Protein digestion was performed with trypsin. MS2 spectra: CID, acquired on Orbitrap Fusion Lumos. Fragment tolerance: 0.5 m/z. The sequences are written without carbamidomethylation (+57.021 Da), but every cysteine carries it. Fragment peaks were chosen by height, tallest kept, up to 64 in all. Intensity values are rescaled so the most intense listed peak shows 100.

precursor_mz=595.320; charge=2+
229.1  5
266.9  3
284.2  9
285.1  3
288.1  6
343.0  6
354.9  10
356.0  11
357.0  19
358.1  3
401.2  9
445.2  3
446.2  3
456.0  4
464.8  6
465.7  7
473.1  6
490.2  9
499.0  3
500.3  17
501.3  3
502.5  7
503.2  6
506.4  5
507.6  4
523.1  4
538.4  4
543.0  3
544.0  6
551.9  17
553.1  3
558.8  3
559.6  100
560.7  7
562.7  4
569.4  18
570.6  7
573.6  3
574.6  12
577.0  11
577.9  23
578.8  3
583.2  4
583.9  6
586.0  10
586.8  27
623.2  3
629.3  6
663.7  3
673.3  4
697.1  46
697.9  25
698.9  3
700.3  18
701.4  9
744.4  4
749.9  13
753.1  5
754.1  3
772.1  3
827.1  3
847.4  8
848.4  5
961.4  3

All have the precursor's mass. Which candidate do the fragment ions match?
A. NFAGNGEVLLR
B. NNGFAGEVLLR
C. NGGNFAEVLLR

C, namely NGGNFAEVLLR. Count the b and y ions that match: 6 for A, 7 for B and 11 for C.

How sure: firm
Annotation:
y2: 288.1
y3: 401.2
y4: 500.3
y5: 629.3
y6: 700.3
y7: 847.4
b3: 229.1
b4: 343.0
b5: 490.2
b5-NH3: 473.1
b7-NH3: 673.3
p-H2O²⁺: 586.0
y4 M+1: 501.3
y6 M+1: 701.4